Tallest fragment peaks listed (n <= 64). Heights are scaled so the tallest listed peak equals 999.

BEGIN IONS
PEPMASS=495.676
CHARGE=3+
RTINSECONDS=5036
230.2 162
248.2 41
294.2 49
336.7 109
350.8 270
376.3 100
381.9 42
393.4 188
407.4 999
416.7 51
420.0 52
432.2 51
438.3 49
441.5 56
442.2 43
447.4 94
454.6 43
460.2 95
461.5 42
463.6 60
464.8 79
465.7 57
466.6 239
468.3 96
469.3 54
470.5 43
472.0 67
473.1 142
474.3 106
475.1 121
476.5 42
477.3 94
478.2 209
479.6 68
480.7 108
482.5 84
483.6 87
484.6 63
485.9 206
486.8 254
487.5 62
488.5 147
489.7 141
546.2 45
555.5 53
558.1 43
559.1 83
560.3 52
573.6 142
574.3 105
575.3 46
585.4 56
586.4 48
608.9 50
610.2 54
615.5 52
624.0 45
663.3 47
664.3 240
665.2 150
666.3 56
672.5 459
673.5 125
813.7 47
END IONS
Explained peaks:
- y(1) +K(+229.16), 376.3
- y(2) +A, 447.4
- y(4)^2 +PQ, 336.7
- y(5)^2 +I, 393.4
- b(2)^2 +(+229.16)-K(+229.16)I, 350.8
- b(3) +I, 813.7
- b(3)^2, 407.4
- b(6)^2 +PQA, 555.5
- y(4) or a(2), 672.5
ID: (+229.16)-K(+229.16)IIPQAK(+229.16), 98%
Mods: a TMT 6/10/11-plex tag on the N-terminus, a TMT 6/10/11-plex tag on K1 and a TMT 6/10/11-plex tag on K7 | Theoretical neutral mass: 1484.0059 Da | Bonds covered: 4 of 6 | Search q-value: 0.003 | Organism: Homo sapiens | Observed mass: 1484.006 Da

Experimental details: Source species: Homo sapiens. Proteolysis was carried out with trypsin. The measurements used Orbitrap Fusion as the mass spectrometer and CID for fragmentation. The fragment scans are low resolution (about ±0.5 m/z).